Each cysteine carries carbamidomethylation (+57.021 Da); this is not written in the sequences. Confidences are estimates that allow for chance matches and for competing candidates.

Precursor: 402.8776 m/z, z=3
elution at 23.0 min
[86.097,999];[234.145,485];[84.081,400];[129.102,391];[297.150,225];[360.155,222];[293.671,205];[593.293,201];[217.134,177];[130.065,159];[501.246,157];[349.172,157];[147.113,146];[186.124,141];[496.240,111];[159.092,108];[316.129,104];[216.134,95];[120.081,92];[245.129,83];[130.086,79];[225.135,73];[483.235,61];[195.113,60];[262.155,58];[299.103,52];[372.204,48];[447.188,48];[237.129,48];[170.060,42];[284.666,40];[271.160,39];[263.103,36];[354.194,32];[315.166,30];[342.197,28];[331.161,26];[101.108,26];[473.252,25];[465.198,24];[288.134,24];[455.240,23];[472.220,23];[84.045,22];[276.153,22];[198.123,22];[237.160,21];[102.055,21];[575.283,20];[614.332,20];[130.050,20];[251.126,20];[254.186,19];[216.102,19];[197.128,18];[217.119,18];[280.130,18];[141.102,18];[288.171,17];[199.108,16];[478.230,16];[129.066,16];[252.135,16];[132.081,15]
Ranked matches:
1. GKWEIPFDSK 99%
Mods: none
Elemental formula: C57H83N13O16
Calculated mass: 1205.6081 Da
Share of listed intensity explained: 81%
Labelled peaks:
ion	m/z
imm. E-18	84.05
imm. K-17	84.08
imm. L/I	86.10
imm. K	101.11
imm. E	102.06
imm. F	120.08
y1-18	129.10
y1-17	130.09
y1	147.11
imm. W	159.09
b2	186.12
y2-18	216.13
y2-17	217.12
int PF-28	217.13
y2	234.15
int PF	245.13
b4(2+)	251.13
int FD	263.10
int WE-28	288.13
y5(2+)	297.15
int WE	316.13
y3-18	331.16
y3	349.17
b3-18	354.19
int PFD	360.16
b3	372.20
int PFDS	447.19
a4	473.25
y4-18	478.23
b4-18	483.24
y4	496.24
b4	501.25
y5-18	575.28
y5	593.29
b5	614.33

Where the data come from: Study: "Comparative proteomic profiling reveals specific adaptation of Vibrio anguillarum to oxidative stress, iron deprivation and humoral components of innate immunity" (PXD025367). Sample conditions: organism: Vibrio anguillarum. Digestion protease: trypsin. Precursors were fragmented using HCD; instrument: Q Exactive.